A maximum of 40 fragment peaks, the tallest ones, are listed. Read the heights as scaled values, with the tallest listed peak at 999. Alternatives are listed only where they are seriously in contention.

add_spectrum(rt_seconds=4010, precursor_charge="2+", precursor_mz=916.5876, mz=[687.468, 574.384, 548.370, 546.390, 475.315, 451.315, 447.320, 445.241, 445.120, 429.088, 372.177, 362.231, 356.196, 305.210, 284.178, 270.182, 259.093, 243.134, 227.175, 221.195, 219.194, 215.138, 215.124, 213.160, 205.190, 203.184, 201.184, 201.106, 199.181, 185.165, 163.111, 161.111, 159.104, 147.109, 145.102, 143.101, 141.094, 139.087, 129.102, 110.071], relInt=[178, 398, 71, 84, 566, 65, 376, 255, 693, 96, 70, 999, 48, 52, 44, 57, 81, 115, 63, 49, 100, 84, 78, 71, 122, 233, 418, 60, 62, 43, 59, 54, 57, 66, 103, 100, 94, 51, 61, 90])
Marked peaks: 185.17 [int. IV-28], 199.18 [int. LL-28], 213.16 [int. IV], 215.14 [int. LE-28], 227.18 [int. LL], 243.13 [int. LE], 259.09 [int. EE], 305.21 [intact tag], 362.23 [b1], 372.18 [int. LEE], 447.32 [a2], 451.32 [y1], 475.32 [b2], 546.39 [a3], 548.37 [y2], 574.38 [b3], 687.47 [b4]
Putative peptide: (itraq8)-GIVLLEELLPK(itraq8)
Conf.: high
Calculated mass: 1831.1644 Da; Error: -2.0 ppm; Backbone bonds with an ion: 6 of 10; Order not shown by the fragments: L5-L9

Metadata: The biological material was derived from Rattus rattus. Sample conditions: material: INS-1E insulinoma cells; strain: INS-1E. For digestion, trypsin was used. Instrument and fragmentation method: LTQ Orbitrap Velos, HCD.